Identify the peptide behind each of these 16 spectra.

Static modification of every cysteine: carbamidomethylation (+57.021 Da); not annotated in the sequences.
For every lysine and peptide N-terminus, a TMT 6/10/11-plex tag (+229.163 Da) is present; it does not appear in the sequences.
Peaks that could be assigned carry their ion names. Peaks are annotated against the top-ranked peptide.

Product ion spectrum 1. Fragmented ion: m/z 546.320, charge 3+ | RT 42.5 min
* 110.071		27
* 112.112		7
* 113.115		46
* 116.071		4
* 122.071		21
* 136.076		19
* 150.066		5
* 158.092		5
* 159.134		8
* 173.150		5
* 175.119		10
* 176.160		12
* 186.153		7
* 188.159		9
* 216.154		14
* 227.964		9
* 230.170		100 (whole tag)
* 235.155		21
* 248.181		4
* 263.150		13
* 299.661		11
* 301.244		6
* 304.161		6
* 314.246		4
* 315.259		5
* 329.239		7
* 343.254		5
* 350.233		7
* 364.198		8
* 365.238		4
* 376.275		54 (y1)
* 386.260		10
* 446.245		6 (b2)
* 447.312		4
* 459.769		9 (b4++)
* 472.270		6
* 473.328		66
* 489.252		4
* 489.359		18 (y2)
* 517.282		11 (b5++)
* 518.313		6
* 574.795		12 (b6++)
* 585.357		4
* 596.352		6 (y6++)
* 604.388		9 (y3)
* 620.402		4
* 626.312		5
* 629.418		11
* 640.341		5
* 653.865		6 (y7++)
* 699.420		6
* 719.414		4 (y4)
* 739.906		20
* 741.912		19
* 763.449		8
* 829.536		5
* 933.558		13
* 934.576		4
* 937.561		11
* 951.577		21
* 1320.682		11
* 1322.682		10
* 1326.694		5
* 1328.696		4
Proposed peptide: TDKDDDLK
ID confidence: firm

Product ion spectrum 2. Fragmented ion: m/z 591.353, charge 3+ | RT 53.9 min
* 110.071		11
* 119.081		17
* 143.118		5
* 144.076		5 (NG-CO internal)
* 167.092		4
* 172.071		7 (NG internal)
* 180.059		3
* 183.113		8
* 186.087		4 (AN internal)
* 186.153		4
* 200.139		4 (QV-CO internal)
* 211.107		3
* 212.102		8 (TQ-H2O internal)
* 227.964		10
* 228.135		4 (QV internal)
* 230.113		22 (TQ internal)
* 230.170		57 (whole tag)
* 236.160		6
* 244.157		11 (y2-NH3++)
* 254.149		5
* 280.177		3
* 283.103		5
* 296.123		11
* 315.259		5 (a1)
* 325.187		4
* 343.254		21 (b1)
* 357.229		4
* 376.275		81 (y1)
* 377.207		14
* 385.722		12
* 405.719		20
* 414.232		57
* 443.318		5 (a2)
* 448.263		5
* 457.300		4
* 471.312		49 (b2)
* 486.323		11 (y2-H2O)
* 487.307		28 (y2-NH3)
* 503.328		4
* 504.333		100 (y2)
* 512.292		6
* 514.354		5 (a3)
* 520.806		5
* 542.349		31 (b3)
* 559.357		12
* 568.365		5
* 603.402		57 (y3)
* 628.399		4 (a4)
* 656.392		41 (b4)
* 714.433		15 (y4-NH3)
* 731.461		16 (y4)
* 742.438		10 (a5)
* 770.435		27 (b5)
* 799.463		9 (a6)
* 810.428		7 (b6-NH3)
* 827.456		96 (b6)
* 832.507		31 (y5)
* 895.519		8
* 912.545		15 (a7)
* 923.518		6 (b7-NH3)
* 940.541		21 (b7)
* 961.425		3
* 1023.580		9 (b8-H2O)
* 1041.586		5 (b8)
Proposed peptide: LQANNGLTQVQK
ID confidence: firm

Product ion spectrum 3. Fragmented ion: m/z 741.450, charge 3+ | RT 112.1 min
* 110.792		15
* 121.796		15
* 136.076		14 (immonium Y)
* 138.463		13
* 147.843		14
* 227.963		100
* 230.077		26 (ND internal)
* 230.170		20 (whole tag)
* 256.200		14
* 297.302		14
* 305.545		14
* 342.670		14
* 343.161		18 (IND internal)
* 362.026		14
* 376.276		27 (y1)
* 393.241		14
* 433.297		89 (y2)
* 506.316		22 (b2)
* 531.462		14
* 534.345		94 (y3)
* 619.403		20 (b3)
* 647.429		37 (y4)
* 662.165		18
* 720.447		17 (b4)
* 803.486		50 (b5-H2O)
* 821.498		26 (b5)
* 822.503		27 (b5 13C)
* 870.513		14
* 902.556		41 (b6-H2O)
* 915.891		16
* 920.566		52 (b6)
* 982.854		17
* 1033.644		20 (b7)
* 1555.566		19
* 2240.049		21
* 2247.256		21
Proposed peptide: YLLTTVINDVTLLTGK
ID confidence: firm

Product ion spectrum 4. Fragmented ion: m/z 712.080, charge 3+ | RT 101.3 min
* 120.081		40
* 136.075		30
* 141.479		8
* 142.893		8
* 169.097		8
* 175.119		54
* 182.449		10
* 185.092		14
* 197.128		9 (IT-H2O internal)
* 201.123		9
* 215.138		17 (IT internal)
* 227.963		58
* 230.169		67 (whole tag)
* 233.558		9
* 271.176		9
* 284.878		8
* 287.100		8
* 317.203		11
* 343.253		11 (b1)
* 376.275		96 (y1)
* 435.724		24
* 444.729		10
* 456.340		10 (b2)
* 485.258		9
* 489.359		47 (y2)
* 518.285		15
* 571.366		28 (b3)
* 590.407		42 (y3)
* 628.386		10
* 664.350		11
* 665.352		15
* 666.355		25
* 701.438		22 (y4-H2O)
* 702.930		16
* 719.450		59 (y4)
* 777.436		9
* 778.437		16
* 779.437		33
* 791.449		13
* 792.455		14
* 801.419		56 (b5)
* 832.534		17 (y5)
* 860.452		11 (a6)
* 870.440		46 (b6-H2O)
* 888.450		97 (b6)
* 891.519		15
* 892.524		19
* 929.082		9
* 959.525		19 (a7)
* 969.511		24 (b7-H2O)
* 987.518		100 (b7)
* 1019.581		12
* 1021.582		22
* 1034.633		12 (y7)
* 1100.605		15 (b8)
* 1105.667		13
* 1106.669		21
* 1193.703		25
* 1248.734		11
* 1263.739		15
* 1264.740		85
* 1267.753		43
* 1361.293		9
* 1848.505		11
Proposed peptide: ILDDDSVITTLETLK
ID confidence: firm

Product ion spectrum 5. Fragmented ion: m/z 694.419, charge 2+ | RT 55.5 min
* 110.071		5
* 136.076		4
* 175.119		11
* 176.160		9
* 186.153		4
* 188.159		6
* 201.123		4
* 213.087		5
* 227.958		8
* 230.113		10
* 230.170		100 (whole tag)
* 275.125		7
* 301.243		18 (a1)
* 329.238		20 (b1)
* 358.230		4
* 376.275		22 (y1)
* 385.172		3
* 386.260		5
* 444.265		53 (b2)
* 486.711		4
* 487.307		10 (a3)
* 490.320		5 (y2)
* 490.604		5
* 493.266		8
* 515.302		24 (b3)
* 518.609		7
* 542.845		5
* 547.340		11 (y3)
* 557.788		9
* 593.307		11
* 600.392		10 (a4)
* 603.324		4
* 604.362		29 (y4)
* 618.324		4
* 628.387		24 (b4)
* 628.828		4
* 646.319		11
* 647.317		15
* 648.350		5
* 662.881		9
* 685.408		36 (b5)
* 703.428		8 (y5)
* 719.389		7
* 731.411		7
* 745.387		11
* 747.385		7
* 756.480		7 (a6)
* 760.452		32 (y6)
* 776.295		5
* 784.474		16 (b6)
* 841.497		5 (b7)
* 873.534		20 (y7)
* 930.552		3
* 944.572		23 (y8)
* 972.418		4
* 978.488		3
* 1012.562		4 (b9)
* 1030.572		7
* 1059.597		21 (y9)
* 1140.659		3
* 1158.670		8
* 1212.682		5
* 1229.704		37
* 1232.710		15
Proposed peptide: VDALGVGGNK
ID confidence: firm

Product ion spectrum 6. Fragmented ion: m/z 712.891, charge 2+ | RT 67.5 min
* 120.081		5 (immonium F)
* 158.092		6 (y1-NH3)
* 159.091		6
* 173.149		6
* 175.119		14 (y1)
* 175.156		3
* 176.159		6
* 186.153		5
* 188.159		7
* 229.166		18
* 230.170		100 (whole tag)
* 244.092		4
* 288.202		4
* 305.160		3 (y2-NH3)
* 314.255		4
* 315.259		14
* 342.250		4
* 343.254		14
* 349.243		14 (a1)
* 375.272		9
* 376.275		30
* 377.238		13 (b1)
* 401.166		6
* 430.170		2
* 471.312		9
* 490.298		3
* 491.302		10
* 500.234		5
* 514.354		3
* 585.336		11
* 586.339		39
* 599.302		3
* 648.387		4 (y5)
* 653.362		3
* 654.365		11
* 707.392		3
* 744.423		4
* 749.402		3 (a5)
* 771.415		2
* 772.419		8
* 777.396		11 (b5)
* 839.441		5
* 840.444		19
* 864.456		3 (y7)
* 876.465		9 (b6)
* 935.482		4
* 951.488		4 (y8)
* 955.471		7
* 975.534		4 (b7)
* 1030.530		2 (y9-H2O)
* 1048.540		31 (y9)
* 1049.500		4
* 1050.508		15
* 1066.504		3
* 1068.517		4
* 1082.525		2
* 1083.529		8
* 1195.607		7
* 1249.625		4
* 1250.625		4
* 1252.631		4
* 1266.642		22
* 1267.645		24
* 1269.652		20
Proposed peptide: FPSSEVVQFR
ID confidence: firm

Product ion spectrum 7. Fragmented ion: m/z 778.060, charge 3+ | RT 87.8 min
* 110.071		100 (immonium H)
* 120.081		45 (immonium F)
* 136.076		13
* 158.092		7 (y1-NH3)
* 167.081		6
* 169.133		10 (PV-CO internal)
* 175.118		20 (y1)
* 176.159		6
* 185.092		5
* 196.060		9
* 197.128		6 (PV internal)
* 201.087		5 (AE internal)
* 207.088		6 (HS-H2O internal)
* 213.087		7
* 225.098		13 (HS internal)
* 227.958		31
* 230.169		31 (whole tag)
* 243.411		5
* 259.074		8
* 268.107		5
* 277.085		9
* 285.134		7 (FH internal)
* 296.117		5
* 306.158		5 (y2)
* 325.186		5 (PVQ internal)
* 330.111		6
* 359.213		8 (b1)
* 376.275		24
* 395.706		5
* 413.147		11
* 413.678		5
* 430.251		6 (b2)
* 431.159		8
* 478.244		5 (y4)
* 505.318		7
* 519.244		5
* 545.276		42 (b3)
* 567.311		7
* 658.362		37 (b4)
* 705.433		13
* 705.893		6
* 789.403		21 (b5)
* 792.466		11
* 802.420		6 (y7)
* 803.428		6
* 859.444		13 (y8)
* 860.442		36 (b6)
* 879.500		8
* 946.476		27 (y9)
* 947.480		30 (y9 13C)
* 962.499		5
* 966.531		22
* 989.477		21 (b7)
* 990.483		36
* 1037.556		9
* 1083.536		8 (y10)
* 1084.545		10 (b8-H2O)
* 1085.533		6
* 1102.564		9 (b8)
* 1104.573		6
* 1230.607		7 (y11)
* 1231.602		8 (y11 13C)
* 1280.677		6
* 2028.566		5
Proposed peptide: EADIMAEIFHSGPVQATMR
ID confidence: firm

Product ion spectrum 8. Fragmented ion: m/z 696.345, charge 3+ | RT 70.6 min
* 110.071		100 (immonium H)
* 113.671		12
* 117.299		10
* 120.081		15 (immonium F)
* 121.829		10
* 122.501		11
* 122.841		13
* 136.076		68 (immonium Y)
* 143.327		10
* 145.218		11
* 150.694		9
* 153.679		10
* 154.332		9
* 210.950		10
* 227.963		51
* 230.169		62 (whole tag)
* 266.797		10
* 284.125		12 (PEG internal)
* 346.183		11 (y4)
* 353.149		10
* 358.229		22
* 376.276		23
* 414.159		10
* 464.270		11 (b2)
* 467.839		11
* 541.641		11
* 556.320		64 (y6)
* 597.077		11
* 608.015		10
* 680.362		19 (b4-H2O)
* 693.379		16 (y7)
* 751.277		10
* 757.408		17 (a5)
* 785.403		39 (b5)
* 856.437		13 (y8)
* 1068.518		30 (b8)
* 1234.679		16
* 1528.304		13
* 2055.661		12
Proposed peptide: SFFSSPEGYYHPLGGGR
ID confidence: good

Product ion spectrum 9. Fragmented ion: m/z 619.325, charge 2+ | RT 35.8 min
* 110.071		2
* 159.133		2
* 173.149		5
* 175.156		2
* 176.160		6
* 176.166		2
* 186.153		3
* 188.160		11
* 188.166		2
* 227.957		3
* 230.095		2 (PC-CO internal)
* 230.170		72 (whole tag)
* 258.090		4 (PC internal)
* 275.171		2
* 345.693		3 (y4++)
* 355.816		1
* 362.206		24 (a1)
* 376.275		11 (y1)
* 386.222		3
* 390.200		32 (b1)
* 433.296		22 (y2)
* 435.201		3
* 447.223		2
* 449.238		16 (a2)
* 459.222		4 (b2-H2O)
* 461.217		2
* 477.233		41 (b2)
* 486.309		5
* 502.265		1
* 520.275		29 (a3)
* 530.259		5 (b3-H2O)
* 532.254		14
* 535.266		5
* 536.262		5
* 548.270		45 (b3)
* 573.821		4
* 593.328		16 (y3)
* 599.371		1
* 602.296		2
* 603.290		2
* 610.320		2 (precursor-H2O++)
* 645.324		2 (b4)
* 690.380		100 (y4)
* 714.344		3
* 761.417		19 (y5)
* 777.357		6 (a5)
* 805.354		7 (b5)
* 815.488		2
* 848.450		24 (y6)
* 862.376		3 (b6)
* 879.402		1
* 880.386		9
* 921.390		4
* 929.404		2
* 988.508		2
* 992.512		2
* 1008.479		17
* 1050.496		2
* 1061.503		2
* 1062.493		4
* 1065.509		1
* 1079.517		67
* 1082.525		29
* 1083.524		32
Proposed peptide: CSAPCGK
ID confidence: firm

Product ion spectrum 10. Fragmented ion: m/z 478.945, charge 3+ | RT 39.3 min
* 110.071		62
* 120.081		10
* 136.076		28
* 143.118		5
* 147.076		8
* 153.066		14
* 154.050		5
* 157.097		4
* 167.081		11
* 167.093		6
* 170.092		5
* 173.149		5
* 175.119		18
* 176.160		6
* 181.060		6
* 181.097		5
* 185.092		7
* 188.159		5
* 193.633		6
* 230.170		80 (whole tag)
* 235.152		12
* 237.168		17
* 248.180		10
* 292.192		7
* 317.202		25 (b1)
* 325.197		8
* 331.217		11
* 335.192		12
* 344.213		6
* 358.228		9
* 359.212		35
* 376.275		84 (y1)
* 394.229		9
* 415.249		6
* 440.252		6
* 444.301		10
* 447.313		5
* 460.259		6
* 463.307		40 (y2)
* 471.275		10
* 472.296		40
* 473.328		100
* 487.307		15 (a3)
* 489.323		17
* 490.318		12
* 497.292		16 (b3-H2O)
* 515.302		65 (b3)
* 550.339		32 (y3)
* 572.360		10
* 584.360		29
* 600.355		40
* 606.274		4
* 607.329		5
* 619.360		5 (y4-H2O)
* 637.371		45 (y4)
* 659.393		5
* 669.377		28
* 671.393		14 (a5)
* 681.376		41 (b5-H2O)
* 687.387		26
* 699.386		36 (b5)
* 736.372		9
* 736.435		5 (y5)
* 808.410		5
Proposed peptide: SPTPSVSSSK
ID confidence: firm

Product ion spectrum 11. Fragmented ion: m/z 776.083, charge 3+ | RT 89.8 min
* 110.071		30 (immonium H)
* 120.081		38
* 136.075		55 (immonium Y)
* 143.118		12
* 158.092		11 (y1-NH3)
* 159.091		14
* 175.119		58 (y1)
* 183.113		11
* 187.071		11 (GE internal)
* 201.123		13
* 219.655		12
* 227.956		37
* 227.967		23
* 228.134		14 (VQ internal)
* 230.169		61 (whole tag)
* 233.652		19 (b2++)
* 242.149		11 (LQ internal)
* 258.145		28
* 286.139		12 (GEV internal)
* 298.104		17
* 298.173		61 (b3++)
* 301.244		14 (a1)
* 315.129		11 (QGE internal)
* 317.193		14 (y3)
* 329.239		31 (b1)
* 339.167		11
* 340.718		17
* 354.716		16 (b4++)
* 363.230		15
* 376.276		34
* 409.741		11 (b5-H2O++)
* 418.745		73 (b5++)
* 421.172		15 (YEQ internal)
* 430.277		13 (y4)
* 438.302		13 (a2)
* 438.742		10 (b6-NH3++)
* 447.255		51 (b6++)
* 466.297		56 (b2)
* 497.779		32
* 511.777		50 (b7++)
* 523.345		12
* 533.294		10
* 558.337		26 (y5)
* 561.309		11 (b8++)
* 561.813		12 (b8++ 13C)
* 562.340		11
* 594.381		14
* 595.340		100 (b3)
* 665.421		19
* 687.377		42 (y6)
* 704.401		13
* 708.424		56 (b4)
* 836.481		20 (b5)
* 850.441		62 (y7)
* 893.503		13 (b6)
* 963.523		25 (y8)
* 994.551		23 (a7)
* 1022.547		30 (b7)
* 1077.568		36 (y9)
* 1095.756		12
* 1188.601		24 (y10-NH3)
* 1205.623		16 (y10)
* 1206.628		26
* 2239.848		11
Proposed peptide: VHELQGEVQNLYEQLAAR
ID confidence: firm

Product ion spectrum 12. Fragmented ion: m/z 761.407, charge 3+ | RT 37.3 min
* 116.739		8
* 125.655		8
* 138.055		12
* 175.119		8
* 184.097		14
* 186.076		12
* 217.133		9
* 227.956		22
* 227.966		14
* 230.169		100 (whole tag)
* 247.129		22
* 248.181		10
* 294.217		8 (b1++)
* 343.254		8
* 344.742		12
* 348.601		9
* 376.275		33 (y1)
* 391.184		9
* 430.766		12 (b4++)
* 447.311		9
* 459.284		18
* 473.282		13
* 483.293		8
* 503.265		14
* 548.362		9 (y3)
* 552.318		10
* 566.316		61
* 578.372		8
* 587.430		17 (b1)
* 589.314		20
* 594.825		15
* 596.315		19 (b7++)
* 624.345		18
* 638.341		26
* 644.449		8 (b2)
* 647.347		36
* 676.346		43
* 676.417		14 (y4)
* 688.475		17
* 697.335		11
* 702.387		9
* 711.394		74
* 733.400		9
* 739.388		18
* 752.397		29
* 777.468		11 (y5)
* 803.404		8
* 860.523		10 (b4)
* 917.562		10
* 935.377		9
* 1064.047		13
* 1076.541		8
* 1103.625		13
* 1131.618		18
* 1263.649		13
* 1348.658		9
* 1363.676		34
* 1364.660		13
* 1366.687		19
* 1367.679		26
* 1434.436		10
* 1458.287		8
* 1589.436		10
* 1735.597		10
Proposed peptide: KGTDSEDADQTQATK
ID confidence: good

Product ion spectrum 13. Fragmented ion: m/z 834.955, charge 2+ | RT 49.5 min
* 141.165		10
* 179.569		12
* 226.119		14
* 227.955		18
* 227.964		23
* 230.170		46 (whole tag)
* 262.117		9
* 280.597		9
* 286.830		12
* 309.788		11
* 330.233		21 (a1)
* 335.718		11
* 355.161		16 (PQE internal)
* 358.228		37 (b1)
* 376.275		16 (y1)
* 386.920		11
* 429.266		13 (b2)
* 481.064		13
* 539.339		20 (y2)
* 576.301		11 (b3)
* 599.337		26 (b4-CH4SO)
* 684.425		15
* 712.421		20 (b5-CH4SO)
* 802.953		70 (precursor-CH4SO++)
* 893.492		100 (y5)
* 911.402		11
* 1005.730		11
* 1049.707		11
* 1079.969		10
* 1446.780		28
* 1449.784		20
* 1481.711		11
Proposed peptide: QAM[Oxidation]SLPQEYK
ID confidence: firm

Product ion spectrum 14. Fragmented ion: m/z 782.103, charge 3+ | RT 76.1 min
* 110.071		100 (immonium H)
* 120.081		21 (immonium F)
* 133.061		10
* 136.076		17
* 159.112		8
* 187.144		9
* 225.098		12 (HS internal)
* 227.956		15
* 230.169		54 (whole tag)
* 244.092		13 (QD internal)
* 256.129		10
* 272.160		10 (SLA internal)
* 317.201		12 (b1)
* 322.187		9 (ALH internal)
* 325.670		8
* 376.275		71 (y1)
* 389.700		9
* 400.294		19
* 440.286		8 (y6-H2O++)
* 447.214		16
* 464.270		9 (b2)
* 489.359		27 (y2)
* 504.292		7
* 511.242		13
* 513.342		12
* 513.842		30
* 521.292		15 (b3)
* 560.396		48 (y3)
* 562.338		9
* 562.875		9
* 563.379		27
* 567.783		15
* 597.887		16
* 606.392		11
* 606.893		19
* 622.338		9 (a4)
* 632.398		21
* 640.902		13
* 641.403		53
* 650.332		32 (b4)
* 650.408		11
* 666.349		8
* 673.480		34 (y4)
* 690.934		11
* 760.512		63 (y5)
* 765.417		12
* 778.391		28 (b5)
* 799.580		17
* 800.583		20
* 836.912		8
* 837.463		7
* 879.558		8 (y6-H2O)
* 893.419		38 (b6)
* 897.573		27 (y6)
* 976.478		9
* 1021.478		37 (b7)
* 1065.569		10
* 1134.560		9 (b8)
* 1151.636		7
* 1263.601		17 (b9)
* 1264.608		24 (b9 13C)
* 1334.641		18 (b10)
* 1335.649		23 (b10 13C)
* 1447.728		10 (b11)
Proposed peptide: SFGEQDQLEALHSLAIK
ID confidence: firm

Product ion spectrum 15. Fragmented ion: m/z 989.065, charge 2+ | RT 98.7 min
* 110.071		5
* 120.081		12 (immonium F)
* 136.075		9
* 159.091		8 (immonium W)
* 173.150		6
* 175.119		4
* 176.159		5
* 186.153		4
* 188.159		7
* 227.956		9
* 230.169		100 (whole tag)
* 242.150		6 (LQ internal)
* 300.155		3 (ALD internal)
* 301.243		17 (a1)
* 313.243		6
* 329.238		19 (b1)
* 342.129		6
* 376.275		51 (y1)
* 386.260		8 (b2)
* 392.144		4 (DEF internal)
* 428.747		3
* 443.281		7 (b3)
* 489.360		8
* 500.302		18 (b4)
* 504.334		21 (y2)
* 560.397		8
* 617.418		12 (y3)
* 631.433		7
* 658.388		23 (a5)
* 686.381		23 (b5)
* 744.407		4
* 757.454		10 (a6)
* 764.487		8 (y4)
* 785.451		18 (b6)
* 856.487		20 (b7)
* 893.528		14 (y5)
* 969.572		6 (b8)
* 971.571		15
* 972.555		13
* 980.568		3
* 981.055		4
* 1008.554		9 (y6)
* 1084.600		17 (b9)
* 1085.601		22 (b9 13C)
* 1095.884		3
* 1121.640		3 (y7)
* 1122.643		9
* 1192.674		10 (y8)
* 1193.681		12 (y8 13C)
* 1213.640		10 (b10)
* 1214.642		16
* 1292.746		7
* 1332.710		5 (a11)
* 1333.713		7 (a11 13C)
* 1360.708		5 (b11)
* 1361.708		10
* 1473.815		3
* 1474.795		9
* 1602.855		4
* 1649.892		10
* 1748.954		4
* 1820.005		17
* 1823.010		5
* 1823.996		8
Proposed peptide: VGGGWVALDEFLQK
ID confidence: firm

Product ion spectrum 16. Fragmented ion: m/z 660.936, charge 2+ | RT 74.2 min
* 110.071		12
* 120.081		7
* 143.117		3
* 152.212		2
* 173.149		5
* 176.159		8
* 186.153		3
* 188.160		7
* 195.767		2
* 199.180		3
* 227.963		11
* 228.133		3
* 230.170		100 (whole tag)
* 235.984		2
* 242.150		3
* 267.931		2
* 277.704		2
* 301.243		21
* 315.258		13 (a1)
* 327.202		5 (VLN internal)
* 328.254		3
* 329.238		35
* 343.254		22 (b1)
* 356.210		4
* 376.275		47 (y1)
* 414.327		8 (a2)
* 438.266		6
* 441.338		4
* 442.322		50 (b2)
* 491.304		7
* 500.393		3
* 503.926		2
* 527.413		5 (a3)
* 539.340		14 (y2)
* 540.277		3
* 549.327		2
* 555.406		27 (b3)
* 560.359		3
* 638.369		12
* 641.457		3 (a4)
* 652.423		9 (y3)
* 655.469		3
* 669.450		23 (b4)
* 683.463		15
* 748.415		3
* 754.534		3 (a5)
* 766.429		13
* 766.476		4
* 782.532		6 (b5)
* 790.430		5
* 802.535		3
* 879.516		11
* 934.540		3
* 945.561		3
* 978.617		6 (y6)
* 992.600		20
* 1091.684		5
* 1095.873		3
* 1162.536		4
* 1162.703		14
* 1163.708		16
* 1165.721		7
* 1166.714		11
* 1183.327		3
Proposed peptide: LVLNIYK
ID confidence: firm

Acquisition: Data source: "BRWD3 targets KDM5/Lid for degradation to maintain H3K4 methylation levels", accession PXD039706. Sample origin: Drosophila melanogaster. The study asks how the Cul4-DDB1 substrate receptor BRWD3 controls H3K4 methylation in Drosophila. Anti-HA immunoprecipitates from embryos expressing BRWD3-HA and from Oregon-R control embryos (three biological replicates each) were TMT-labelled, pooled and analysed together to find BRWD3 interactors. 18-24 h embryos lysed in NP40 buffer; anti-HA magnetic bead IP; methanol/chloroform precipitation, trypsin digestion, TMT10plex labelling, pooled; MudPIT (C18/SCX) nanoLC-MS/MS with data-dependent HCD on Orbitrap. Conditions of this sample: material: embryos; time: 18-24 h after egg laying; extract: anti-HA immunoprecipitation; mixed conditions: BRWD3-HA IP and Oregon-R control IP, 3 replicates each. Digestion enzyme: trypsin. Instrument: Orbitrap Fusion; fragmentation: HCD.